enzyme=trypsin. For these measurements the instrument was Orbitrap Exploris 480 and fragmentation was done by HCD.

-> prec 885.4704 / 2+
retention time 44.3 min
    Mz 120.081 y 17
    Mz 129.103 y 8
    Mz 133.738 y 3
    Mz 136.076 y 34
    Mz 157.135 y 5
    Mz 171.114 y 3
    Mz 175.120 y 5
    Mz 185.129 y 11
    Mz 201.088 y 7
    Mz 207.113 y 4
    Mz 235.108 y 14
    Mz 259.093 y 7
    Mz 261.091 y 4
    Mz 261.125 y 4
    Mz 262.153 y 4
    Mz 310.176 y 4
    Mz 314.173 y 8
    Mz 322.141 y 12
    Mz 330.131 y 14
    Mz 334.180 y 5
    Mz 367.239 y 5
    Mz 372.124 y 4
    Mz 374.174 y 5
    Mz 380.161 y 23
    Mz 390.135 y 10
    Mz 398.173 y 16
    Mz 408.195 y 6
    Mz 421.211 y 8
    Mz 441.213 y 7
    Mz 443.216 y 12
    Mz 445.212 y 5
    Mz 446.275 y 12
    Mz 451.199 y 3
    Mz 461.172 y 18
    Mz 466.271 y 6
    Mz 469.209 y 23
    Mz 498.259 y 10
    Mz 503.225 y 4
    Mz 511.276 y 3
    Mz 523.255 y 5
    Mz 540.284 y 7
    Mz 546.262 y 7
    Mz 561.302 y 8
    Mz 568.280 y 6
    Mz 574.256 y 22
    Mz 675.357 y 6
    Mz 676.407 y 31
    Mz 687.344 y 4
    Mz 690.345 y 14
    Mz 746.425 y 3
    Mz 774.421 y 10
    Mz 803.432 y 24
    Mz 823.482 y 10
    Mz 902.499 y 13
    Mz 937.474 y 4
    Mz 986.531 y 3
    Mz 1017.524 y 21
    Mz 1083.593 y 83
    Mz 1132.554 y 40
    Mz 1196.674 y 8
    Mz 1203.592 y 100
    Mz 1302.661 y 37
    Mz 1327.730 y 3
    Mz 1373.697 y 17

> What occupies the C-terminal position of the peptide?
K (lysine).

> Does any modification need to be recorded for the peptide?
No reportable modification.

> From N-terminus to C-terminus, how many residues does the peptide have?
15 amino acid residues.

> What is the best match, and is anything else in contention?
IAEEMIPYFPLGVYK
Assignment confidence: 0.99

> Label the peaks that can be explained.
120.081 F immonium, 129.103 y1-H2O, 136.076 Y immonium, 157.135 a2, 185.129 b2, 310.176 y2, 314.173 b3, 330.131 AEE internal, 367.239 PLGV internal, 372.124 EEM-H2O internal, 374.174 EMI internal, 390.135 EEM internal, 408.195 PYF internal, 443.216 b4, 461.172 AEEM internal, 466.271 y4, 546.262 a5, 574.256 b5, 675.357 PYFPLG internal, 676.407 y6, 687.344 b6, 823.482 y7, 986.531 y8, 1083.593 y9, 1196.674 y10, 1327.730 y11
Probably mixed in: FSYAVADDVLEDALSR/2 at m/z 885.94, with 175.120 y1, 235.108 b2, 262.153 y2, 398.173 b3, 446.275 y4, 469.209 b4, 561.302 y5, 568.280 b5, 690.345 y6, 803.432 y7, 902.499 y8, 1017.524 y9, 1132.554 y10, 1203.592 y11, 1302.661 y12, 1373.697 y13